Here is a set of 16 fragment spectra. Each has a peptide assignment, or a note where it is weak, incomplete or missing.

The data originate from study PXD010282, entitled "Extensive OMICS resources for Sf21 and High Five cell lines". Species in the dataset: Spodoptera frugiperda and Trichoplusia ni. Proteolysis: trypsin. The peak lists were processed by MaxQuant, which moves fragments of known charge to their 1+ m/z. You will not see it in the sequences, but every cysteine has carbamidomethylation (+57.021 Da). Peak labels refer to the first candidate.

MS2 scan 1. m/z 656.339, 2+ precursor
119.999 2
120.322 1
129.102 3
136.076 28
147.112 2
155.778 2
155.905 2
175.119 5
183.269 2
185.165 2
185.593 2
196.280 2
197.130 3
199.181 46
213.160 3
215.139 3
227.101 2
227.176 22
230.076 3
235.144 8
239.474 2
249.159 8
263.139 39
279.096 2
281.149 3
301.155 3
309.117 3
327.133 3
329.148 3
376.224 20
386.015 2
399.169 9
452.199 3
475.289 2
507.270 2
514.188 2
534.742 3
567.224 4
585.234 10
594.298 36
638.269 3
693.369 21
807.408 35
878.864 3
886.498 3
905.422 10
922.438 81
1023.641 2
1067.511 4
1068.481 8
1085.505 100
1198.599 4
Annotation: y1 +R (175.12); y4 +NFA (507.27); y5 +S (594.30); y6 +V (693.37); y7 +N (807.41); y8 +N[+0.9840] (922.44); y9 +Y (1085.51); y10 +L (1198.60); b2 +LL (227.18); y8-NH3 (905.42); y9-H2O (1067.51); y9-NH3 (1068.48); y9-NH3++ (534.74); a2 (199.18); int(N[+0.9840]N) (230.08); int(YN[+0.9840]) (279.10); int(N[+0.9840]NV) (329.15); imm Y (136.08)
Candidate: LLYN[+0.9840]NVSNFAR (confident)
Modified residues: deamidation on N4
Matched intensity: 72%
Measured neutral mass: 1310.663 Da

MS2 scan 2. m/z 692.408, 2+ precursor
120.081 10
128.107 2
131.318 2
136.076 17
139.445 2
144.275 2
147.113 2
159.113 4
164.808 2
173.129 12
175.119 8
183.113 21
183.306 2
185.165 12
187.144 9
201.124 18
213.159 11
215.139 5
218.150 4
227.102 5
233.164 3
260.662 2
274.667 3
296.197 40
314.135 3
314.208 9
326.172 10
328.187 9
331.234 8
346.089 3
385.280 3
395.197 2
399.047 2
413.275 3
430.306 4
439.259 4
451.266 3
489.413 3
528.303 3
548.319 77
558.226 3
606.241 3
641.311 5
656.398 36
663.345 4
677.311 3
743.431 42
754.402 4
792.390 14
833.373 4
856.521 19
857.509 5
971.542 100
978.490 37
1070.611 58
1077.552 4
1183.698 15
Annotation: y1 +K (147.11); y2 +A (218.15); y3 +L (331.23); y4 +V (430.31); y6 +PE (656.40); y7 +S (743.43); y8 +L (856.52); y9 +D (971.54); y10 +V (1070.61); y11 +L (1183.70); b2 +VT (201.12); b3 +L (314.21); b4 +V (413.28); b5 +D (528.30); b2-H2O (183.11); b3-H2O (296.20); a2 (173.13); a4 (385.28); int(LV-CO) (185.17); int(TL-CO) (187.14); int(LV) (213.16); int(TL) (215.14); int(PE) (227.10); int(SPE) (314.14); int(PEV) (326.17); int(LVD) (328.19); int(PEVL) (439.26)
Candidate: VTLVDLSPEVLAK (confident)
Modified residues: none
Matched intensity: 67%
Measured neutral mass: 1382.801 Da

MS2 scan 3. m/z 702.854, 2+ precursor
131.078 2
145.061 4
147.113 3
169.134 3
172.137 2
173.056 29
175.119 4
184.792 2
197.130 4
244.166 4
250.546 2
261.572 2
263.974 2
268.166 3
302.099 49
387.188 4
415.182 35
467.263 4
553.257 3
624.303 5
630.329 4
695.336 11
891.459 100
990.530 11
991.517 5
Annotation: y1 +K (147.11); y4 +QYD (553.26); y5 +A (624.30); y6 +A (695.34); y8 +PV (891.46); y9 +V (990.53); b1 +[+43.0058]-E (173.06); b2 +E (302.10); b3 +I (415.18); a1 (145.06); a3 (387.19); int(VP-CO) (169.13); int(VP) (197.13); int(PVA) (268.17); int(PVAAQ) (467.26); int(PVAAQY) (630.33)
Candidate: [+43.0058]-EEIVPVAAQYDK (probable)
Modified residues: carbamylation on the N-terminus
Matched intensity: 91%
Measured neutral mass: 1403.693 Da

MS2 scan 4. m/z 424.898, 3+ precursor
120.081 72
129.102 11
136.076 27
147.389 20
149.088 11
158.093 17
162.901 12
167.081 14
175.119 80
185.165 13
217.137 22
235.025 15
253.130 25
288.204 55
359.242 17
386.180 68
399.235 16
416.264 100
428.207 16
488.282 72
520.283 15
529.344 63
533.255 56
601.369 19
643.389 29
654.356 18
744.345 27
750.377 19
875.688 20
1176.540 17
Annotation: y1 +R (175.12); y2 +L (288.20); y3 +Q (416.26); y4 +L (529.34); y5 +N (643.39); b3 +N[+0.9840]NR (386.18); b4 +F (533.26); b6 +PN (744.35); y1-NH3 (158.09); y3-NH3 (399.24); imm F (120.08)
Candidate: N[+0.9840]NRFPNLQLR (likely) / NN[+0.9840]RFPNLQLR (unlikely)
These differ only in where the modification sits.
Measured neutral mass: 1271.672 Da

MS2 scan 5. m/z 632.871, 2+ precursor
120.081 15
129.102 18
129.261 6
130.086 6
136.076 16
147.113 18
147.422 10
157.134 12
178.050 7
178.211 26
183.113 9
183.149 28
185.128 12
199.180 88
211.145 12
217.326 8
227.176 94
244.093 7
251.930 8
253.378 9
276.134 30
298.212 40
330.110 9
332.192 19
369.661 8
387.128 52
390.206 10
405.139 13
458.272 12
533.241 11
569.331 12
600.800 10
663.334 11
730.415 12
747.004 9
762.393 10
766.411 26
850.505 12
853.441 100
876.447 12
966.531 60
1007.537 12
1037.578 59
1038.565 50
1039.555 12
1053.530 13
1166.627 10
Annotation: y1 +K (147.11); y3 +GQ (332.19); y7 (766.41); y8 +S (853.44); y9 +L (966.53); b2 +LL (227.18); b3 +A (298.21); y1-H2O (129.10); y1-NH3 (130.09); a2 (199.18); int(LA-CO) (157.13); int(LA) (185.13); imm Y (136.08)
Candidate: LLALSGTYLGQK selected as M+1 (confident)
Modified residues: none
Matched intensity: 49%
Measured neutral mass: 1263.727 Da (M+1 peak)

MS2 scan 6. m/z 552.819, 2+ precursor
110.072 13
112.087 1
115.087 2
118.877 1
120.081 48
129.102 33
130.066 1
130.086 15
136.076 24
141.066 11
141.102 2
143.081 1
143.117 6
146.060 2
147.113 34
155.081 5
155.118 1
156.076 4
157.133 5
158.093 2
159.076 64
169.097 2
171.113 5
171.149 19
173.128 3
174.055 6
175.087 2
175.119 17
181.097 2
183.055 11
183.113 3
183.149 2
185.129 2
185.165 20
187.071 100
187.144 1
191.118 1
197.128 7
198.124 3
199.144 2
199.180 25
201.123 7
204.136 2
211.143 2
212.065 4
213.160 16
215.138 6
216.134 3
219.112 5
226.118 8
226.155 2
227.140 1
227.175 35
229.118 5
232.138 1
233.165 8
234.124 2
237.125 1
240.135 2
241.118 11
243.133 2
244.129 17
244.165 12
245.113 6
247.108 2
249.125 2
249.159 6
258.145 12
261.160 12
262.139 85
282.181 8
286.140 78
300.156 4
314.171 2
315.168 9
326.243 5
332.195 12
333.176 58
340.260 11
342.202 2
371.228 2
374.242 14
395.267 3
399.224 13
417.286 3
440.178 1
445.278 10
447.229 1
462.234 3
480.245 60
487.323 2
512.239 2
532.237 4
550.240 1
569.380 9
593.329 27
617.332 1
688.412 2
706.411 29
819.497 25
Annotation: y1 +K (147.11); y2 +N[+0.9840] (262.14); y3 +A (333.18); y4 +F (480.25); y5 +I (593.33); y6 +L (706.41); y7 +L (819.50); b2 +DA (187.07); b3 +V (286.14); b4 +L (399.22); y1-H2O (129.10); y1-NH3 (130.09); y2-H2O (244.13); y2-NH3 (245.11); y3-H2O (315.17); y4-H2O (462.23); a2 (159.08); a3 (258.15); a4 (371.23); int(AV-CO) (143.12); int(AV) (171.11); int(VL-CO) (185.17); int(FA-CO) (191.12); int(LL-CO) (199.18); int(VL) (213.16); int(FA) (219.11); int(LL) (227.18); int(IF-CO) (233.17); int(IF) (261.16); int(VLL) (326.24); int(IFA) (332.20); int(LLI) (340.26); int(LIF) (374.24); int(LIFA) (445.28); imm F (120.08)
Candidate: DAVLLIFAN[+0.9840]K (confident)
Modified residues: deamidation on N9
Matched intensity: 76%
Measured neutral mass: 1103.623 Da

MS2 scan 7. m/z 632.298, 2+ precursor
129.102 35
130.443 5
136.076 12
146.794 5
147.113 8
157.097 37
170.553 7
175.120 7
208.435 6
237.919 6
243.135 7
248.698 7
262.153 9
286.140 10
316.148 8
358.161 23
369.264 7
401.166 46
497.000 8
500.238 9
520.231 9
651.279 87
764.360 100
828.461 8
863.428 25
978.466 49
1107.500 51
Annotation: y1 +R (175.12); y2 +S (262.15); y4 +EE (520.23); y5 +M (651.28); y6 +L (764.36); y7 +V (863.43); y8 +D (978.47); y9 +E (1107.50); b1 +[+43.0058]-L (157.10); b2 +E (286.14); b3 +D (401.17); b4 +V (500.24); a1 (129.10)
Candidate: [+43.0058]-LEDVLMEESR (probable)
Modified residues: carbamylation on the N-terminus
Matched intensity: 80%
Measured neutral mass: 1262.581 Da

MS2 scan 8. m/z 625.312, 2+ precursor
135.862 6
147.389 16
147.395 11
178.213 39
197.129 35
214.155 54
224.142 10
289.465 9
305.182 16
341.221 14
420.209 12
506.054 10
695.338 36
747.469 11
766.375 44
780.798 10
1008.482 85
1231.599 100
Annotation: y3 +GTK (305.18); y4 +N[+0.9840] (420.21); y6 +FQ (695.34); y7 +A (766.38); y9 +NQ (1008.48); b2-H2O (224.14); a2 (214.16)
Candidate: QINQAFQN[+0.9840]GTK (confident)
Modified residues: deamidation on N8
Matched intensity: 50%
Measured neutral mass: 1248.609 Da

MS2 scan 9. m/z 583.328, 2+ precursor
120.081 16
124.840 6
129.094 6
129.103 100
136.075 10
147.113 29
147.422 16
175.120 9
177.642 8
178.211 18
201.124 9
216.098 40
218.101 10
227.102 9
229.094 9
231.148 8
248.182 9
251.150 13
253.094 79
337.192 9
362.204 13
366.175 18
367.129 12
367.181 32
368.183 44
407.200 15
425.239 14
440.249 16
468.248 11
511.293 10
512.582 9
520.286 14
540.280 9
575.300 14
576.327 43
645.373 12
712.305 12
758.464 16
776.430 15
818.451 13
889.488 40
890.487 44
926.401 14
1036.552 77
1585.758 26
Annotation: y1 +K (147.11); y3 +ME (407.20); y4 +L (520.29); y7 +NAL (818.45); y9 +FA (1036.55); b6 (645.37); b7 +L (758.46); b8 +M (889.49); y1-H2O (129.10); imm F (120.08); b8 M+1 (890.49)
Candidate: KFANALLMEK selected as M+1 (confident)
Modified residues: none
Matched intensity: 39%
Measured neutral mass: 1164.641 Da (M+1 peak)

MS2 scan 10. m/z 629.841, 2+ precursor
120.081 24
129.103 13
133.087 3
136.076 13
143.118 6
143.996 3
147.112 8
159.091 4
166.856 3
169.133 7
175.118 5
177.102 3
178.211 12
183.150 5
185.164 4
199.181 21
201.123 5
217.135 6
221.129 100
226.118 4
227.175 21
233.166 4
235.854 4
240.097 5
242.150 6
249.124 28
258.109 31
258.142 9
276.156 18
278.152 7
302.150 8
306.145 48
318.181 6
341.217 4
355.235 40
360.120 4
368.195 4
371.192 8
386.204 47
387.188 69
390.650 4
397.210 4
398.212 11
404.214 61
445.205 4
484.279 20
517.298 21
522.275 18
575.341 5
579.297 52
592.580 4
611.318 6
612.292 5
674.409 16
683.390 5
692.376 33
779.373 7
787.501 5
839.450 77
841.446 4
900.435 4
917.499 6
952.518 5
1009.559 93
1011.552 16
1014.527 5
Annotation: y1 +K (147.11); y2 +M (278.15); y4 +PF (522.28); y5 +G (579.30); y6 +I (692.38); y7 +F (839.45); y8 +I (952.52); y9 +G (1009.56); b2 +TF (249.12); b3 +G (306.15); y1-H2O (129.10); a2 (221.13); int(GPF) (302.15); int(FGI) (318.18); imm F (120.08)
Candidate: TFGIFIGPFMK selected as M+1 (confident)
Modified residues: none
Matched intensity: 47%
Measured neutral mass: 1257.667 Da (M+1 peak)

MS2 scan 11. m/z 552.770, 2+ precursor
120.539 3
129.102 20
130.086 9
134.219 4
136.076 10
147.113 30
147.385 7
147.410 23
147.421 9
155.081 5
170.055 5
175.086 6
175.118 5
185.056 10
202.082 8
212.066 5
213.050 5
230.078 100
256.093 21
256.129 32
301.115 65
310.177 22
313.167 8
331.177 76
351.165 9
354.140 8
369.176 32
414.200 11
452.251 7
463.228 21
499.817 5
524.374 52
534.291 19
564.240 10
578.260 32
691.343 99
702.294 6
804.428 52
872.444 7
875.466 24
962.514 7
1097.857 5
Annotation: y1 +K (147.11); y3 +NW[+15.9949] (463.23); y4 +D (578.26); y5 +L (691.34); y6 +L (804.43); y7 +A (875.47); b2 +DN (230.08); b3 +A (301.12); b4 +L (414.20); y1-H2O (129.10); y1-NH3 (130.09); y2-H2O (331.18); b2-H2O (212.07); b2-NH3 (213.05); a2 (202.08)
Candidate: DNALLDNW[+15.9949]K (likely)
Measured neutral mass: 1103.525 Da

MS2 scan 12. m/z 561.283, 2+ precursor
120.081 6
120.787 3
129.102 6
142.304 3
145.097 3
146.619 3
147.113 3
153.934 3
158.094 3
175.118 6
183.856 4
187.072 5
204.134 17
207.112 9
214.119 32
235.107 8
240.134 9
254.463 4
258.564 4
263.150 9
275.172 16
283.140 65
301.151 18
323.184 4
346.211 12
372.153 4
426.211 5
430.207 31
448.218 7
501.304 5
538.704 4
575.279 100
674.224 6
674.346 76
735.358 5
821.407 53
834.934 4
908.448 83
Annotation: y1 +K (147.11); y2 +G (204.13); y3 +A (275.17); y4 +A (346.21); y7 +GGD (575.28); y8 +V (674.35); y9 +F (821.41); y10 +S (908.45); b2 +[+43.0058]-AV (214.12); b3 +S (301.15); b4 +F (448.22); y1-H2O (129.10); b3-H2O (283.14); b4-H2O (430.21); int(DA) (187.07); int(SF-CO) (207.11); int(SF) (235.11); imm F (120.08)
Candidate: [+43.0058]-AVSFVGGDAAGK (probable)
Modified residues: carbamylation on the N-terminus
Matched intensity: 86%
Measured neutral mass: 1120.551 Da

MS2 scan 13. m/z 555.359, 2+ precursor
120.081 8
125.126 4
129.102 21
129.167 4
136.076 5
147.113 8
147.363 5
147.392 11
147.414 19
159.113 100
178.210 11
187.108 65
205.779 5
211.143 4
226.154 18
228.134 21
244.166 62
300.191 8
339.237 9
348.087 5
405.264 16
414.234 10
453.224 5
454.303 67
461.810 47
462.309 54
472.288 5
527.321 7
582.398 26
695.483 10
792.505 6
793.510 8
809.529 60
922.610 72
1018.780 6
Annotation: y1 +K (147.11); y2 +P (244.17); y4 +PL (454.30); y5 +K (582.40); y6 +I (695.48); y7 +N (809.53); y7++ (405.26); y8 +L (922.61); y8++ (461.81); b2 +SV (187.11); b3 +L (300.19); b4 +N (414.23); b5 +I (527.32); y1-H2O (129.10); y2-H2O (226.15); y3-H2O (339.24); y7-NH3 (792.51); a2 (159.11); int(PL) (211.14); int(LN) (228.13); y8++ M+1 (462.31); y7-NH3 M+1 (793.51)
Candidate: SVLNIKPLPK selected as M+1 (confident)
Modified residues: none
Matched intensity: 88%
Measured neutral mass: 1108.703 Da (M+1 peak)

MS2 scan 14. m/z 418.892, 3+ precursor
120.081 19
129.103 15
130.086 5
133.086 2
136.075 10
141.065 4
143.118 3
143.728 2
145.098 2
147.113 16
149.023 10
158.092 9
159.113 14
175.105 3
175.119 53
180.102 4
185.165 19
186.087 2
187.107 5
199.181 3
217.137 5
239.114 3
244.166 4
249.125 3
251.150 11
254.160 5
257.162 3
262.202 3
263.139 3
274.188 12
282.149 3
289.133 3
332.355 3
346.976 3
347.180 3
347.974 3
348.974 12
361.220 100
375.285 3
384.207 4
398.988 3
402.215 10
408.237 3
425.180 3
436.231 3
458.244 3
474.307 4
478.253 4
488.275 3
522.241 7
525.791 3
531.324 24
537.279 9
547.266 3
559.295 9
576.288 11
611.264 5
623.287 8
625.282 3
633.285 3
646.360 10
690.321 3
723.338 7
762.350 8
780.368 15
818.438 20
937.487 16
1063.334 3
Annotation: y1 +R (175.12); y2 +V (274.19); y3 +S (361.22); y4 +I (474.31); y5 +G (531.32); y6 +D (646.36); y8 +TA (818.44); y9++ +H (478.25); b2 +AN (186.09); b4 +LH (436.23); b5 +T (537.28); b7 +AD (723.34); b8 +G (780.37); y2-NH3 (257.16); y9-H2O (937.49); y10-H2O++ (525.79); b8-H2O (762.35); a2 (158.09); a4 (408.24); int(SV-CO) (159.11); int(SV) (187.11); int(HT) (239.11); int(LH) (251.15); int(HTAD) (425.18)
Candidate: ANLHTADGISVR selected as M+1 (confident)
Modified residues: none
Matched intensity: 58%
Measured neutral mass: 1253.654 Da (M+1 peak)

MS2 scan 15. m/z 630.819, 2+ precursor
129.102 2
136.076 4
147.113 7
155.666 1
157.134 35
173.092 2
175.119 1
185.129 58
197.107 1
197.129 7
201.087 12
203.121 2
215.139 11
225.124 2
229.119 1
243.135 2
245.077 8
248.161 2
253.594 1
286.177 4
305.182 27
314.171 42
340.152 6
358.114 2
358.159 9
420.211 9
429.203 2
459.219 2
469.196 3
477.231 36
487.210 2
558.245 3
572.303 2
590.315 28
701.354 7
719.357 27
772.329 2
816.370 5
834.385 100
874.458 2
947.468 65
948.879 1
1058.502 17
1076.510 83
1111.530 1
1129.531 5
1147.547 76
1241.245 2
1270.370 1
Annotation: y1 +K (147.11); y2 +T (248.16); y3 +G (305.18); y4 +N[+0.9840] (420.21); y5 +G (477.23); y6 +L (590.32); y7 +E (719.36); y8 +D (834.39); y9 +I (947.47); y10 +E (1076.51); y11 +A (1147.55); b2 +IA (185.13); b3 +E (314.17); y1-H2O (129.10); y5-H2O (459.22); y6-H2O (572.30); y8-H2O (816.37); y10-H2O (1058.50); y11-H2O (1129.53); a2 (157.13); a3 (286.18); int(AE-CO) (173.09); int(AE) (201.09); int(EI-CO) (215.14); int(EI-H2O) (225.12); int(ID) (229.12); int(EI) (243.14); int(DE) (245.08); int(EID-H2O) (340.15); int(EID) (358.16)
Candidate: IAEIDELGN[+0.9840]GTK (confident)
Modified residues: deamidation on N9
Matched intensity: 94%
Measured neutral mass: 1259.623 Da

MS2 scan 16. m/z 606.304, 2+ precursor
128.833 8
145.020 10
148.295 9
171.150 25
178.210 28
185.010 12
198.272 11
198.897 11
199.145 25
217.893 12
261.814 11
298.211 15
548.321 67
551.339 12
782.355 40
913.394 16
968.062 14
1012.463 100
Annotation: y8 (782.36); y9 +M (913.39); y10 +V (1012.46); b2 +VV (199.15); b3 +V (298.21); a2 (171.15)
Candidate: VVVMGSSTTSDK selected as M+1 (probable)
Modified residues: none
Matched intensity: 52%
Measured neutral mass: 1210.593 Da (M+1 peak)